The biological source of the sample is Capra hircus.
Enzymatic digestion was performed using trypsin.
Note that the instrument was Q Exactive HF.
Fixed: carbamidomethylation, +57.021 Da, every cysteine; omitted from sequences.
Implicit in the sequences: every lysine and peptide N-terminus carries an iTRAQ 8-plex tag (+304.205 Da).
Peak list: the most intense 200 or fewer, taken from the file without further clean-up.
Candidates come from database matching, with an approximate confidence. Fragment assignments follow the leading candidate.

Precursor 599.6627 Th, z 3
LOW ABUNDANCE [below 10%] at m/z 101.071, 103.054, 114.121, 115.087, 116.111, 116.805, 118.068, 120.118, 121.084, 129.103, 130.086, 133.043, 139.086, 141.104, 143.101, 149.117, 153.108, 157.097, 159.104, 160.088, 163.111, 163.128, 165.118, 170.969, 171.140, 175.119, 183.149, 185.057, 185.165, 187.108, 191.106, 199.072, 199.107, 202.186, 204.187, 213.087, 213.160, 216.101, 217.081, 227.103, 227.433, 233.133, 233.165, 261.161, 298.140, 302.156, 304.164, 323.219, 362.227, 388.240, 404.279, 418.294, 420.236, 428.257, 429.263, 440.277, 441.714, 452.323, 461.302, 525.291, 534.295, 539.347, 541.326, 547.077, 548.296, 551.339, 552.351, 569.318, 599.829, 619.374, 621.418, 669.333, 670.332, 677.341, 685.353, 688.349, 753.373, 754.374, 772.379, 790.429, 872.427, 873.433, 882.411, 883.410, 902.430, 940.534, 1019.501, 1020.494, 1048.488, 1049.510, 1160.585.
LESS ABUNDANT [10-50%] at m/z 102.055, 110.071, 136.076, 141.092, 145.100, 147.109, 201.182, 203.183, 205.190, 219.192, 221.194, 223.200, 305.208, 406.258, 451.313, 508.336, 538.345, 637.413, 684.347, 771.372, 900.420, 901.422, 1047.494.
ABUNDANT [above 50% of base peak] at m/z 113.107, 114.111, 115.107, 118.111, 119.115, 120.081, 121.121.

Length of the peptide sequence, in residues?
The peptide is 10 residues long.

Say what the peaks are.
451.313 = y1+, 538.345 = y2+, 637.413 = y3+, 406.258 = b1+, 569.318 = b2+, 684.347 = b3+, 771.372 = b4+, 900.420 = b5+, 1047.494 = b6+, 1160.585 = b7+, 261.161 = y2-NH3++, 440.277 = y5-H2O++, 753.373 = b4-H2O+, 882.411 = b5-H2O+, 541.326 = a2+, 872.427 = a5+, 102.055 = immonium E, 136.076 = immonium Y, 305.208 = whole tag, 113.107 = tag reporter, 114.111 = tag reporter, 114.121 = tag reporter, 115.107 = tag reporter, 116.111 = tag reporter, 118.111 = tag reporter, 119.115 = tag reporter, 120.118 = tag reporter, 121.121 = tag reporter, 539.347 = y2+ M+1, 685.353 = b3+ M+1, 754.374 = b4-H2O+ M+1, 772.379 = b4+ M+1, 873.433 = a5+ M+1, 883.410 = b5-H2O+ M+1, 901.422 = b5+ M+1, 902.430 = b5+ M+2, 1048.488 = b6+ M+1

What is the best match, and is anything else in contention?
1. TYDSEFLVSK, confident, 99%

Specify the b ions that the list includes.
b1, b2, b3, b4, b5, b6 and b7.

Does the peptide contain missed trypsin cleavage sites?
No site was missed.

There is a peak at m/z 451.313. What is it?
m/z 451.313, ion y1+, the last residue (K), charge 1+.

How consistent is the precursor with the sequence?
The theoretical m/z is 599.6679, which gives an error of -8.6 ppm.